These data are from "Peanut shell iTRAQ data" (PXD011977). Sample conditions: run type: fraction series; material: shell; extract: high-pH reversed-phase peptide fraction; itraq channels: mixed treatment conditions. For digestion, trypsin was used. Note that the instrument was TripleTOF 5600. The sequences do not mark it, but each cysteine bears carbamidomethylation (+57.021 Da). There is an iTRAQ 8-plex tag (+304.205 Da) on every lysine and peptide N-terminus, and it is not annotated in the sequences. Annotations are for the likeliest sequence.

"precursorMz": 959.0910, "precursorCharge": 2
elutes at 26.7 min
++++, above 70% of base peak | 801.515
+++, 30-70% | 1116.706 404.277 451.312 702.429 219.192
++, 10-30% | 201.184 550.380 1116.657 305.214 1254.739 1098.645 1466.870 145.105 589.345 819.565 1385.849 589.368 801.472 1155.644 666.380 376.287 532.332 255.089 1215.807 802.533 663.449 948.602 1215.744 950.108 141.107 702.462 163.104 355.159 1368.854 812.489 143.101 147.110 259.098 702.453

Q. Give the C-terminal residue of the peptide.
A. Lysine (K)

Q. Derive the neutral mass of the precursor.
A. Neutral mass: 1916.167 Da; formula: (m/z − 1.00728) × 2.

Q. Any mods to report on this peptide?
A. No, nothing to report.

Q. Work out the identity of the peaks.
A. {"305.214": "intact tag", "355.159": "int(PAEG)", "376.287": "a1", "404.277": "b1", "451.312": "y1", "532.332": "b2", "550.380": "y2", "589.368": "b3", "702.453": "b4", "801.515": "b5", "802.533": "y5-NH3", "819.565": "y5", "948.602": "y6", "950.108": "precursor-H2O++", "1098.645": "b8", "1116.706": "y8", "1215.744": "y9", "1254.739": "b10", "1368.854": "y11-NH3", "1385.849": "y11", "1466.870": "b12"}

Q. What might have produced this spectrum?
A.
1. VQGIVPAEGVIVK: 0.99

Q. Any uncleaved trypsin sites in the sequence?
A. No site was missed.

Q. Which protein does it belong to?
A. DUF6817 domain-containing protein (Ahy_A02g005025, A0A445E5H2), residues 182 to 194.

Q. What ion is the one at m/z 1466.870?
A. The peak at m/z 1466.870 is the ion b12, which here means the first 12 residues (VQGIVPAEGVIV), charge 1+.